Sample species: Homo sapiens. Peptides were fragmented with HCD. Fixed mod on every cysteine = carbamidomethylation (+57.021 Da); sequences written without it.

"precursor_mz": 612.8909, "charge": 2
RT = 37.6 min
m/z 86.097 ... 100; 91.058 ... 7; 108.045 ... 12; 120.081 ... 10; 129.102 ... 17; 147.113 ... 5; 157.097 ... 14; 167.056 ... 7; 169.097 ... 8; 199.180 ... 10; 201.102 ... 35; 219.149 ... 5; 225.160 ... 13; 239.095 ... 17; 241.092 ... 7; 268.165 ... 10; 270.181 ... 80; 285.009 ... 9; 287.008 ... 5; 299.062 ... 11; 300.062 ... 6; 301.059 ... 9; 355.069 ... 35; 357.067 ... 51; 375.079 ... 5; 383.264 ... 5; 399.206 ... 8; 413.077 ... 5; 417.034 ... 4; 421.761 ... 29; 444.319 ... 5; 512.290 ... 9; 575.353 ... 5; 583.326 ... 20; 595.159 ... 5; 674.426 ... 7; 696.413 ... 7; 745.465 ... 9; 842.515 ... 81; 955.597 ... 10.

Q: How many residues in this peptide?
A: 12 amino acid residues.

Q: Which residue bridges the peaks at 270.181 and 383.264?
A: The gap is 113.083, which matches leucine or isoleucine (L/I), residue mass 113.084.

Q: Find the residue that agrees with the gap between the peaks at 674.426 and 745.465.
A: Here the gap is 71.039, a match for alanine (A) with its residue mass of 71.037.

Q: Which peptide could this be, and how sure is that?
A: GVILPAVMLALK
ID confidence: 0.99

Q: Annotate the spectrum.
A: 147.113 y1 | 444.319 y4 | 575.353 y5 | 674.426 y6 | 745.465 y7 | 842.515 y8 | 421.761 y8^2 | 955.597 y9 | 157.097 b2 | 270.181 b3 | 383.264 b4 | 129.102 a2 | 169.097 int. PA | 268.165 int. PAV | 399.206 int. PAVM | 512.290 int. PAVML | 583.326 int. PAVMLA | 86.097 immonium L/I

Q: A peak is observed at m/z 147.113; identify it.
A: What appears at m/z 147.113 is y1, namely the last residue (K), charge 1+.